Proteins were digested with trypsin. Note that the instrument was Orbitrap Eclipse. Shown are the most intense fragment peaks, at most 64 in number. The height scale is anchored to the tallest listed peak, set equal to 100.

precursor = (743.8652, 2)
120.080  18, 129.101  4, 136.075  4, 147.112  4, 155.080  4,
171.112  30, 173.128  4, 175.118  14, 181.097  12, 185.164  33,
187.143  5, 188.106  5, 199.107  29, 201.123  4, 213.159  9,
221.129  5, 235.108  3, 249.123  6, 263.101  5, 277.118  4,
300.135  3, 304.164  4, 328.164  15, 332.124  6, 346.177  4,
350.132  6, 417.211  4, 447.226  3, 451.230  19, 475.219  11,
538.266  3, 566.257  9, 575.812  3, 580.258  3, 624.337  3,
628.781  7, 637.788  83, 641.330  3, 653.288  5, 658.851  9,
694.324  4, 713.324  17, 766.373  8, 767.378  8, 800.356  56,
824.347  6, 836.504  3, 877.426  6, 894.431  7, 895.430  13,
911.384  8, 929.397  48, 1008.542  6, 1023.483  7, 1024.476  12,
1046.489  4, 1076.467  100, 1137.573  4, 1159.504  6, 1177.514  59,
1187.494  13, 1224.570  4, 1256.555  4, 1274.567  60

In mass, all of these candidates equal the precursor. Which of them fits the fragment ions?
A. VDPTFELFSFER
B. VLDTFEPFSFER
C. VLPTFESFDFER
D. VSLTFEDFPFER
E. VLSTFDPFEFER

C. Matches among the b and y ions: 5 for A, 8 for B, 13 for C, 4 for D and 7 for E.

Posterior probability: 0.99
Marked peaks: 120.080 (imm F), 171.112 (internal PT-CO), 175.118 (y1), 181.097 (internal PT-H2O), 185.164 (a2), 199.107 (internal PT), 213.159 (b2), 221.129 (internal TF-CO), 235.108 (internal SF), 249.123 (internal TF), 263.101 (internal FD), 277.118 (internal FE), 304.164 (y2), 328.164 (internal PTF-H2O), 332.124 (internal SFD-H2O), 346.177 (internal PTF), 350.132 (internal SFD), 451.230 (y3), 475.219 (internal PTFE), 566.257 (y4), 580.258 (y9-H2O^2), 628.781 (y10-H2O^2), 637.788 (y10^2), 694.324 (y11^2), 713.324 (y5), 800.356 (y6), 911.384 (y7-H2O), 929.397 (y7), 1076.467 (y8), 1159.504 (y9-H2O), 1177.514 (y9), 1256.555 (y10-H2O), 1274.567 (y10)